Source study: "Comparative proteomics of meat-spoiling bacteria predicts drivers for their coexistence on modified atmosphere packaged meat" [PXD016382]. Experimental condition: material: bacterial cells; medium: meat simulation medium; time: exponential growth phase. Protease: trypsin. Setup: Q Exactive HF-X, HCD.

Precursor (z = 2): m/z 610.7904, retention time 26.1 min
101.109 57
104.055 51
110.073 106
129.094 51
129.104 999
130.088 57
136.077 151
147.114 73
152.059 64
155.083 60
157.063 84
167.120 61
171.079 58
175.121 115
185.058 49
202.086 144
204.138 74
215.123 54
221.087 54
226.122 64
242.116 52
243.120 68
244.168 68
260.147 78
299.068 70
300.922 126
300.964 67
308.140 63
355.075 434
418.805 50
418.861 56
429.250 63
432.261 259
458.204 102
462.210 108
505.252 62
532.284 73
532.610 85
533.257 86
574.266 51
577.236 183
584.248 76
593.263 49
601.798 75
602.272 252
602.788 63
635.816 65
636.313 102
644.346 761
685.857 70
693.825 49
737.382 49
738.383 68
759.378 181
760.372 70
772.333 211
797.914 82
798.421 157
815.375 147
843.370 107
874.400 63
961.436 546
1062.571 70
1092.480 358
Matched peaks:
175.121  y1
432.261  y4
644.346  y6
759.378  y7
874.400  y8
961.436  y9
1092.480  y10
260.147  b2
462.210  b4
577.236  b5
243.120  b2-NH3
101.109  a1
602.272  precursor-NH3 2+
104.055  imm. M
Best candidate: KMSDDPDSAVR 0.99
Modifications: none; Error: +13.1 ppm; Explained intensity: 37%; Cleavages seen: 7 of 10; Neutral mass: 1219.566 Da; Cleavage: one end was not made by the enzyme; Order not shown by the fragments: P6-D7, S8-V10